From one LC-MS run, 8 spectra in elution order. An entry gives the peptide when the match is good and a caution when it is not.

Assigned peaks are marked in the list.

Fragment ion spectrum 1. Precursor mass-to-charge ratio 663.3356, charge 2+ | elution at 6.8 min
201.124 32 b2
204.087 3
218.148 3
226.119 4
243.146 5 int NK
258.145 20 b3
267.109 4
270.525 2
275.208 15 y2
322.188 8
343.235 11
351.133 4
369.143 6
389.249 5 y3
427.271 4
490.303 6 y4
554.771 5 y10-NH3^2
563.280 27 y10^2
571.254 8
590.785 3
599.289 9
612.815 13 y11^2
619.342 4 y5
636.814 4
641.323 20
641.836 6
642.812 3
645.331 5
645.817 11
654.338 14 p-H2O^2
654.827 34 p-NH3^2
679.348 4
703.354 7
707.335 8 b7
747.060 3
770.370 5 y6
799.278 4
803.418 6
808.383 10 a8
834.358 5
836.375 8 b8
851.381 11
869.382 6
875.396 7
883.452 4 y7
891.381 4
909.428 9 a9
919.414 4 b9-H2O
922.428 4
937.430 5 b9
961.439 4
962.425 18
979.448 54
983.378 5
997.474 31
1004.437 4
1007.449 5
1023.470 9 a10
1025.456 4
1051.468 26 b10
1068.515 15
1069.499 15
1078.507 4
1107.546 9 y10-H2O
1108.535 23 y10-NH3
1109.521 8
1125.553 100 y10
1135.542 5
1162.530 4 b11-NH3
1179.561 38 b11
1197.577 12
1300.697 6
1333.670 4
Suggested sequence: TVGANLEETNKK with a sodium ion in place of a proton (+21.982 Da); the site is not settled, good, 90%

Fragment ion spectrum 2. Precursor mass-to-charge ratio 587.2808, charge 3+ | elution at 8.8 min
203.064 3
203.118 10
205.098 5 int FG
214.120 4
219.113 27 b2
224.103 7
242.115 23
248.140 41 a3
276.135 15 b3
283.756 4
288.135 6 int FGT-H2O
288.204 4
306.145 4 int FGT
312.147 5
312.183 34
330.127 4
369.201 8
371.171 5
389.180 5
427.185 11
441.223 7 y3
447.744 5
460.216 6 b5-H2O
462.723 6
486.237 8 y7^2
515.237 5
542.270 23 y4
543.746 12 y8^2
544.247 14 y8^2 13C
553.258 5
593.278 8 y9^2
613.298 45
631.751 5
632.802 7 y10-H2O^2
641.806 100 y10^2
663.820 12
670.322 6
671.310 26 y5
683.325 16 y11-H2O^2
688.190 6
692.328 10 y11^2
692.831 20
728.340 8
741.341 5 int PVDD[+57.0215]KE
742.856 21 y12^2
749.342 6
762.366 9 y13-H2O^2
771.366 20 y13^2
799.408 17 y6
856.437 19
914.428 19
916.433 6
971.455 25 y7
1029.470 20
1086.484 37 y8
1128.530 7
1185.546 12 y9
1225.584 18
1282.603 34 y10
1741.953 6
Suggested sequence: AFGTTPVDD[+57.0215]KETEHR, speculative, 35%; else AFGTTPVDDK[+57.0215]ETEHR, speculative, 35%

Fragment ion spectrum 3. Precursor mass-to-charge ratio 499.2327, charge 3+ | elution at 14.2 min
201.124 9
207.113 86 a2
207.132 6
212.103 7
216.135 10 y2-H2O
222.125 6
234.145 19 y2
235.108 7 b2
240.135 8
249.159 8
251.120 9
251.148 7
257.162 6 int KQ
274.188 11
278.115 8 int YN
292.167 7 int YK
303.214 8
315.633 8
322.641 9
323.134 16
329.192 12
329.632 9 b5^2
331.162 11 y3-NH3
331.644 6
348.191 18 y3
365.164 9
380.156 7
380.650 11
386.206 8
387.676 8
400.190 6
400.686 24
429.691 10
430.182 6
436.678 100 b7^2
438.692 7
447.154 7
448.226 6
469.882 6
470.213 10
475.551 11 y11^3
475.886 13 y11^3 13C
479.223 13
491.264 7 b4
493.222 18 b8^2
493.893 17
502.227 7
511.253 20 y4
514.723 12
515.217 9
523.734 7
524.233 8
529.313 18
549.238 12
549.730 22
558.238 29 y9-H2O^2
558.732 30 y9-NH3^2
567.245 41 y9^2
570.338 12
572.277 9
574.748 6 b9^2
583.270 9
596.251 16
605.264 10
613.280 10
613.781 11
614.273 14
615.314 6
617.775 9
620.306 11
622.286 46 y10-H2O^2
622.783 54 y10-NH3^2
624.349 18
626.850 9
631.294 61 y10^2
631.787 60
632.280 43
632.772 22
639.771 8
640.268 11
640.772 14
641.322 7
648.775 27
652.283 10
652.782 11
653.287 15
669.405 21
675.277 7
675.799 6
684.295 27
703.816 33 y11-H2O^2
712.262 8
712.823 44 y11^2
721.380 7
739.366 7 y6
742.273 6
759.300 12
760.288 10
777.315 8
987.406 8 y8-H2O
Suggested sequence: AYKQEVDLYNSK + a calcium ion in place of two protons (+37.947 Da) (site open), good, 90%

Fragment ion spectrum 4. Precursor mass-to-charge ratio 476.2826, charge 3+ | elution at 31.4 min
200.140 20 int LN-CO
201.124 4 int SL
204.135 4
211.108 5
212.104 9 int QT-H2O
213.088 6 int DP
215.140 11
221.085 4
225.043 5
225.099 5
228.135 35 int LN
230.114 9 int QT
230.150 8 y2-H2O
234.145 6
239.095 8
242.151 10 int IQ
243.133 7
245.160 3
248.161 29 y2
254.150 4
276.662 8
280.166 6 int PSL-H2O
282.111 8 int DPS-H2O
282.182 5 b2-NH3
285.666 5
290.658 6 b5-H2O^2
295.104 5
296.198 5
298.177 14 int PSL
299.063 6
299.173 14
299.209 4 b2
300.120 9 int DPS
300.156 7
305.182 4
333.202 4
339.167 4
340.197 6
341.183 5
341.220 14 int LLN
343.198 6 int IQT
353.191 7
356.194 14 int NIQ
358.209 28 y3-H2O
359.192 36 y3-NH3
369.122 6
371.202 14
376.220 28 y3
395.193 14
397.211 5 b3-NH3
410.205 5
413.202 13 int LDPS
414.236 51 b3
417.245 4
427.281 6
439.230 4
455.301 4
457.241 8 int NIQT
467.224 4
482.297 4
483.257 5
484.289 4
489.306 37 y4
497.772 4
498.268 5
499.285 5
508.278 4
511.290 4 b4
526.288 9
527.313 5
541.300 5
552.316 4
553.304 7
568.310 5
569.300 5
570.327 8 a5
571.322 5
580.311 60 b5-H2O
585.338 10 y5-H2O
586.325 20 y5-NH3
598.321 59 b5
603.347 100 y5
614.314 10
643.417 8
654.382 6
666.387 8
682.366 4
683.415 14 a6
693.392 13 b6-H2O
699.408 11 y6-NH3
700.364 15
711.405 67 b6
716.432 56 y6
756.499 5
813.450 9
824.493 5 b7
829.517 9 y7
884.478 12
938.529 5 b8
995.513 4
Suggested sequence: K[+57.0215]LDPSLLNIQTK, speculative, 35%; else [+57.0215]-KLDPSLLNIQTK, speculative, 35%

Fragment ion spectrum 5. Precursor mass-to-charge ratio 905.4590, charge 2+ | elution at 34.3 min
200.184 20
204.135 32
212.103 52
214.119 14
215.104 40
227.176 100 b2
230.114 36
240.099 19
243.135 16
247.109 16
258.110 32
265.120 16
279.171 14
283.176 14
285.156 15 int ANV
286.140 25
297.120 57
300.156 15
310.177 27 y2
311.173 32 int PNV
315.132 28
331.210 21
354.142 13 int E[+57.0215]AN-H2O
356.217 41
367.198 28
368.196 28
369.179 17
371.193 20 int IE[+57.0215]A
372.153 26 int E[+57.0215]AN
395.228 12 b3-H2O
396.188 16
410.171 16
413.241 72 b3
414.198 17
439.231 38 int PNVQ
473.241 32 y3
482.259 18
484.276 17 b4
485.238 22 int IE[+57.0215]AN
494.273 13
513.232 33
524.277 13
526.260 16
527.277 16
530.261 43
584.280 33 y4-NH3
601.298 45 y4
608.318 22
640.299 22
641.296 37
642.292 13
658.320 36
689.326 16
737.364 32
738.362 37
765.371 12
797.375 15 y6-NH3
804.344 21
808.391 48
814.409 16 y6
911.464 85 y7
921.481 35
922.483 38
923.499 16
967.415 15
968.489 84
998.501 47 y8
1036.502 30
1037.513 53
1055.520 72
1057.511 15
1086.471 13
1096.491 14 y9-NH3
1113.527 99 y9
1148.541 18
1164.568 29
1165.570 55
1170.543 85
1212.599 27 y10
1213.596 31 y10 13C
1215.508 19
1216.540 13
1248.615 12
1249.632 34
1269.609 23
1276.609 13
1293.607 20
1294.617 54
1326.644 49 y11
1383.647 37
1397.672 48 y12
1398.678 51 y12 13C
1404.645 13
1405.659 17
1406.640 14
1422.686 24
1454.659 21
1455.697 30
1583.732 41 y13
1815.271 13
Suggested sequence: LIE[+57.0215]ANVDSPNVQYYK, good, 90%
Order taken from the database: N10-V11, Y14-K15

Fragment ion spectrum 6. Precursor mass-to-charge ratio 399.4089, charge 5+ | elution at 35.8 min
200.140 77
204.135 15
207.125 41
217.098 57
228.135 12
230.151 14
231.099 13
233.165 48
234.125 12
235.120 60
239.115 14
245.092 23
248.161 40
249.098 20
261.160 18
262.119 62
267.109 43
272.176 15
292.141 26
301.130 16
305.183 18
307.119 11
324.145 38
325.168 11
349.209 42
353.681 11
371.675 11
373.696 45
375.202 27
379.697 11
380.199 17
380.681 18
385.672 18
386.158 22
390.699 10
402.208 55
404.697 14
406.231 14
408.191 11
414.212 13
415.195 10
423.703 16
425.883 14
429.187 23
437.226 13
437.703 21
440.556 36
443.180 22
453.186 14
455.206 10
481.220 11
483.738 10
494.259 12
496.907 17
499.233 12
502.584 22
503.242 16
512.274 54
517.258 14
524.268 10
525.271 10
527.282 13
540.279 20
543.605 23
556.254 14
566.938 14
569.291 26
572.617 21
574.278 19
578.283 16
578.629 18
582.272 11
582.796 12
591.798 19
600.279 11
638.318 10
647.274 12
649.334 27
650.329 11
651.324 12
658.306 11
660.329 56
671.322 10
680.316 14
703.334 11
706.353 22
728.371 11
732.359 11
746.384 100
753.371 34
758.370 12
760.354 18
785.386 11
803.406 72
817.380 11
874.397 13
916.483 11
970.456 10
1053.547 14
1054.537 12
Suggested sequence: no confident match

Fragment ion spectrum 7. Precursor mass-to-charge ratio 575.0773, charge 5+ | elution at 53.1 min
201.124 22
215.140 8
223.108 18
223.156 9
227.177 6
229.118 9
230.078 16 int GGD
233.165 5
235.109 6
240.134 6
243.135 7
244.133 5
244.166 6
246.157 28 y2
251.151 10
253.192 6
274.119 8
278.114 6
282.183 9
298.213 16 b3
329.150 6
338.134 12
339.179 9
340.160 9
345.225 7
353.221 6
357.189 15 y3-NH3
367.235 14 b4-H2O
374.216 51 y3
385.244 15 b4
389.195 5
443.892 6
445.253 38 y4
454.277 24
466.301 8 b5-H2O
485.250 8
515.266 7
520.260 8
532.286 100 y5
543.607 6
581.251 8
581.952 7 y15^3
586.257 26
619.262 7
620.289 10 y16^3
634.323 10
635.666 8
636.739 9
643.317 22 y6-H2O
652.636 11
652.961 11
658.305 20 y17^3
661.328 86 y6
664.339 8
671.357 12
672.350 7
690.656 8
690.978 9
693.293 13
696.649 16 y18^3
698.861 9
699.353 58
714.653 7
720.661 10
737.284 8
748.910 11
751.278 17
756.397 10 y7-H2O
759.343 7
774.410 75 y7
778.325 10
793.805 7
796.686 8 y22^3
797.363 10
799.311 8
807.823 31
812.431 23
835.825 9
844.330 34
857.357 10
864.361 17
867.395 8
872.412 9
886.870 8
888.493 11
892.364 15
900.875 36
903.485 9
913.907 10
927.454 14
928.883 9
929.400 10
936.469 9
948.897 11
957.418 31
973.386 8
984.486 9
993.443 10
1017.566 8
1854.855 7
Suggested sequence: ALLSVGGDADNDDANKYNLLLESAQAR with a calcium ion in place of two protons (+37.947 Da); the site is not settled, good, 90%

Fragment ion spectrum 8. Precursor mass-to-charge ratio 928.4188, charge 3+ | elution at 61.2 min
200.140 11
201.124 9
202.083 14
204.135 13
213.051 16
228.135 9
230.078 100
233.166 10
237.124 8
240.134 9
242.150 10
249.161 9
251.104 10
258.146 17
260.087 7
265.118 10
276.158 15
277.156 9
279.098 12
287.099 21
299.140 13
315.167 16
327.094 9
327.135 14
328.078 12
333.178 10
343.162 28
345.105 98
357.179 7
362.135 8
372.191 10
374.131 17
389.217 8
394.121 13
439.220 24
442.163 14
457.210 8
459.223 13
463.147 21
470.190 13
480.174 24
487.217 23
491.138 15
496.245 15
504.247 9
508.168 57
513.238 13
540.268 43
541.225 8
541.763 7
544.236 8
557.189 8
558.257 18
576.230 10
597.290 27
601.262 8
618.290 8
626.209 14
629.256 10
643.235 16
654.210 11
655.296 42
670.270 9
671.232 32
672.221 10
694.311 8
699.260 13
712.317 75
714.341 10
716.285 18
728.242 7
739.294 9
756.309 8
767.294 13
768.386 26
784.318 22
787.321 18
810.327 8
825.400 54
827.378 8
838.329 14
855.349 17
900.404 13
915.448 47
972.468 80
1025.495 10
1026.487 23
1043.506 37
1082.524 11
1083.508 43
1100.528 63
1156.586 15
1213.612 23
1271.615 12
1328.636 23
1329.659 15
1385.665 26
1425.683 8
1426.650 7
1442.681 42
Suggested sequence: no peptide assigned

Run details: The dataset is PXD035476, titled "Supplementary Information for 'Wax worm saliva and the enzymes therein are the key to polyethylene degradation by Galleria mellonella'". The analysed material came from Galleria mellonella. Saliva diluted in Tris-Cl/NaCl/DTT/glycerol buffer; tryptic peptides separated on Easy-nLC 1000 with PepMap C18 (15 cm), 60 min gradient; Q Exactive HF, data-dependent top-15 HCD, positive mode; Sequest/Proteome Discoverer search. Conditions of this sample: material: saliva; time: larva; medium: beeswax. Enzyme used for proteolysis: trypsin. Which instrument? Q Exactive HF.